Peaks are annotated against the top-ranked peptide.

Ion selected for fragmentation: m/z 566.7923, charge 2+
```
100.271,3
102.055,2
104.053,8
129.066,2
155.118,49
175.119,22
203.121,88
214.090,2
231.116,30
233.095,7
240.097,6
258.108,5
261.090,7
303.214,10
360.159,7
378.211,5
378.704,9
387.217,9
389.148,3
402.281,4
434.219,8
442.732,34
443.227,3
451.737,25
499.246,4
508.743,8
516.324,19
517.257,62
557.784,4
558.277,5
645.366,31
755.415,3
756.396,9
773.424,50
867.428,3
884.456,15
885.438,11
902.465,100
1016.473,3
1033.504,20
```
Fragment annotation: 102.055 = E immonium, 104.053 = M immonium, 175.119 = y1, 203.121 = a2, 231.116 = b2, 233.095 = internal ME-CO, 240.097 = internal EQ-H2O, 258.108 = internal EQ, 261.090 = internal ME, 303.214 = y2, 360.159 = b3, 378.211 = y6-H2O^2, 378.704 = y6-NH3^2, 387.217 = y6^2, 389.148 = internal MEQ, 402.281 = y3, 442.732 = y7-H2O^2, 443.227 = y7-NH3^2, 451.737 = y7^2, 508.743 = y8-NH3^2, 516.324 = y4, 517.257 = y8^2, 557.784 = parent-H2O^2, 558.277 = parent-NH3^2, 645.366 = y5, 755.415 = y6-H2O, 756.396 = y6-NH3, 773.424 = y6, 884.456 = y7-H2O, 885.438 = y7-NH3, 902.465 = y7, 1016.473 = y8-NH3, 1033.504 = y8
Likeliest peptide: VMEQENVKR
P(correct): 0.99
Error: -0.5 ppm | Intensity explained: 90% | Termini: one end was not made by the enzyme | Residues whose order the peaks leave open: none

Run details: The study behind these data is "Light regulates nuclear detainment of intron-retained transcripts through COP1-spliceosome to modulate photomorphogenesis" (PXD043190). Material from Arabidopsis thaliana was analysed. Conditions of this sample: genotype: DCS2 overexpression (YFP tag); treatment: immunoprecipitation bait DCS2 (YFP tag). Digestion protease: trypsin. Fragmentation: HCD; instrument: Orbitrap Fusion.